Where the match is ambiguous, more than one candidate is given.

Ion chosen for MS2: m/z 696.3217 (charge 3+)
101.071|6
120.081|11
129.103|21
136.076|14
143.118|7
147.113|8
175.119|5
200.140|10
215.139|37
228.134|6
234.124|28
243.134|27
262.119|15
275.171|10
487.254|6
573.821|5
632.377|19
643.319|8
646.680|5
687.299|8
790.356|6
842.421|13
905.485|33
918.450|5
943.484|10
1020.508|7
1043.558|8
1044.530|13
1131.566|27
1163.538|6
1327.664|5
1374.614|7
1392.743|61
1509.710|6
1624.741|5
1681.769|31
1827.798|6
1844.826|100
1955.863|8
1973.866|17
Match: LEYGDNADKYKDSTPDGAK
Posterior probability: 0.99
Chemical formula: C89H135N23O35 | Share of listed intensity explained: 50% | Backbone bonds with an ion: 10 of 18 | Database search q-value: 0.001 | Neutral mass: 2085.943 Da
Fragment annotation: 147.113 = y1, 275.171 = y3, 487.254 = y5, 790.356 = y8, 918.450 = y9, 1509.710 = y14, 1624.741 = y15, 1681.769 = y16, 1844.826 = y17, 1973.866 = y18, 243.134 = b2, 129.103 = y1-H2O, 200.140 = y2-H2O, 1827.798 = y17-NH3, 1955.863 = y18-H2O, 215.139 = a2, 136.076 = Y immonium

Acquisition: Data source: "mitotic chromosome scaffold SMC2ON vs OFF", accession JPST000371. organism=Gallus gallus. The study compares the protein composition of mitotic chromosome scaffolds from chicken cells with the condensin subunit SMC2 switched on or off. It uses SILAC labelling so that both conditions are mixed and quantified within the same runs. Sample conditions: material: mitotic chromosome scaffold; silac mix: SMC2 on versus SMC2 off. Digest: trypsin. Acquisition was done on LTQ Orbitrap Velos.